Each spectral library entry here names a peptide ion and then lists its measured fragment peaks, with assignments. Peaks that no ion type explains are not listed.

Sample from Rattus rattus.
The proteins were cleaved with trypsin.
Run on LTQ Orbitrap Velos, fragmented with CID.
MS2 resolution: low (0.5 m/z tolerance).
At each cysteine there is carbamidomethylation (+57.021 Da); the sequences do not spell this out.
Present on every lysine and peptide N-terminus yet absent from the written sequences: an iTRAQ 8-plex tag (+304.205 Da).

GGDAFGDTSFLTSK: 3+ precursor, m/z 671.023
• 1259.6 → 9 = b_10+ or y_9+
• 1112.5 → 7 = b_9+
• 1095.6 → 6 = b_9-H2O+ isotope
• 1094.6 → 16 = b_9-H2O+
• 1025.5 → 4 = b_8+
• 924.5 → 6 = b_7+
• 899.6 → 6 = y_5+
• 772.2 → 20 = b_13-H2O++
• 753.5 → 10 = y_4+ isotope
• 752.5 → 37 = y_4+
• 737.6 → 39 = b_12++
• 734.6 → 9 = y_4-H2O+
• 728.4 → 12 = b_12-H2O++
• 687.1 → 22 = b_11++
• 640.4 → 21 = y_3+ isotope
• 639.5 → 100 = y_3+
• 630.2 → 8 = b_10++ or y_9++
• 605.3 → 9 = b_4+
• 539.3 → 24 = y_2+ isotope
• 538.4 → 84 = y_2+
• 534.3 → 4 = b_3+
• 513.4 → 22 = b_8++
• 504.4 → 5 = b_8-H2O++
• 452.4 → 7 = y_1+ isotope
• 451.4 → 47 = y_1+
• 450.5 → 3 = y_5++
How sure: 0.99

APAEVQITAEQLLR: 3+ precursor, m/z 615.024
• 1114.7 → 4 = b_8+
• 1013.7 → 11 = b_7+
• 943.6 → 16 = y_8+
• 900.6 → 44 = b_6+
• 835.0 → 44 = b_13++
• 831.6 → 2 = y_7+ isotope
• 830.5 → 59 = y_7+
• 778.4 → 100 = b_12++
• 772.6 → 15 = b_5+
• 734.7 → 3 = y_13++
• 729.5 → 34 = y_6+
• 721.8 → 19 = b_11++
• 673.4 → 41 = b_4+
• 659.5 → 3 = y_5+ isotope
• 658.4 → 54 = y_5+
• 657.8 → 18 = b_10++
• 586.1 → 7 = y_10++
• 584.3 → 56 = b_9-H2O++
• 557.7 → 27 = b_8++
• 544.4 → 4 = b_3+
• 536.2 → 9 = y_9++
• 529.4 → 20 = y_4+
• 507.3 → 44 = b_7++
• 472.2 → 7 = y_8++
• 401.4 → 8 = y_3+
• 384.3 → 3 = y_3-NH3+
• 376.3 → 29 = b_1+
• 288.2 → 31 = y_2+
• 271.2 → 4 = y_2-NH3+
• 175.1 → 6 = y_1+
How sure: 0.99

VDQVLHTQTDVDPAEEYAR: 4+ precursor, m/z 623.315
• 951.6 → 2 = y_8+ isotope
• 950.5 → 4 = y_8+
• 912.8 → 12 = b_14++
• 836.4 → 9 = y_7+ isotope
• 835.5 → 21 = y_7+
• 828.7 → 100 = b_12++
• 771.2 → 24 = b_11++
• 739.4 → 3 = y_6+ isotope
• 738.4 → 7 = y_6+
• 721.6 → 32 = b_10++
• 668.3 → 9 = y_5+ isotope
• 667.3 → 26 = y_5+
• 663.8 → 3 = b_9++
• 647.3 → 3 = b_3+
• 539.3 → 5 = y_4+ isotope
• 538.3 → 14 = y_4+
• 475.9 → 12 = y_8++
• 418.4 → 44 = y_7++
• 410.3 → 2 = y_3+ isotope
• 409.3 → 10 = y_3+
• 246.3 → 2 = y_2+
How sure: 0.99

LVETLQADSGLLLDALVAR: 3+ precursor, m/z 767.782
• 1432.8 → 3 = b_11+ isotope
• 1431.9 → 6 = b_11+
• 1319.9 → 4 = b_10+ isotope
• 1318.8 → 7 = b_10+
• 1300.7 → 3 = b_10-H2O+
• 1174.7 → 5 = b_8+
• 1127.7 → 3 = y_11+
• 1064.4 → 14 = b_18++
• 1060.7 → 4 = b_7+ isotope
• 1059.8 → 12 = b_7+
• 1040.7 → 6 = y_10+
• 1028.9 → 62 = b_17++
• 989.6 → 6 = b_6+ isotope
• 988.7 → 19 = b_6+
• 983.8 → 5 = y_9+
• 979.4 → 100 = b_16++
• 922.9 → 76 = b_15++
• 887.3 → 17 = b_14++
• 878.3 → 7 = b_14-H2O++
• 871.6 → 14 = y_8+ isotope
• 870.6 → 36 = y_8+
• 861.6 → 5 = b_5+ isotope
• 860.6 → 17 = b_5+
• 829.8 → 43 = b_13++
• 773.2 → 33 = b_12++
• 740.5 → 4 = y_7-NH3+
• 739.6 → 3 = y_7-H2O+
• 729.5 → 4 = b_4-H2O+
• 716.6 → 40 = b_11++
• 707.6 → 6 = b_11-H2O++
• 660.1 → 18 = b_10++
• 651.1 → 65 = b_10-H2O++
• 645.5 → 18 = y_6+ isotope
• 644.4 → 71 = y_6+
• 631.6 → 10 = b_9++
• 626.5 → 3 = y_6-H2O+
• 588.1 → 14 = b_8++
• 529.3 → 40 = y_5+
• 517.4 → 13 = b_2+
• 459.4 → 3 = y_4+ isotope
• 458.3 → 19 = y_4+
• 418.4 → 9 = b_1+
• 345.3 → 42 = y_3+
• 328.3 → 3 = y_3-NH3+
• 246.3 → 11 = y_2+
How sure: 0.99

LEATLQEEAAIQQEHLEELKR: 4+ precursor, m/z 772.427
• 1360.8 → 14 = b_10+
• 1289.8 → 14 = b_9+
• 1128.3 → 18 = y_16++
• 1091.7 → 10 = y_6+
• 1064.1 → 34 = y_15++
• 1055.4 → 21 = b_16++ or y_15-H2O++
• 999.8 → 67 = y_14++
• 961.7 → 25 = b_6+ isotope
• 960.7 → 80 = b_6+
• 935.3 → 75 = y_13++
• 899.8 → 100 = y_12++
• 864.3 → 94 = y_11++
• 833.6 → 29 = b_5+ isotope
• 832.6 → 82 = b_5+
• 807.8 → 54 = y_10++
• 790.4 → 15 = y_17+++
• 743.6 → 43 = y_9++
• 720.6 → 27 = y_3+
• 719.5 → 57 = b_4+
• 701.6 → 60 = b_4-H2O+
• 679.5 → 31 = y_8++
• 619.5 → 12 = b_3+ isotope
• 618.5 → 44 = b_3+
• 610.1 → 28 = b_8++
• 548.3 → 12 = b_2+ isotope
• 547.4 → 47 = b_2+
• 545.4 → 32 = b_7++
• 425.5 → 12 = y_4++
• 418.4 → 31 = b_1+
How sure: 0.99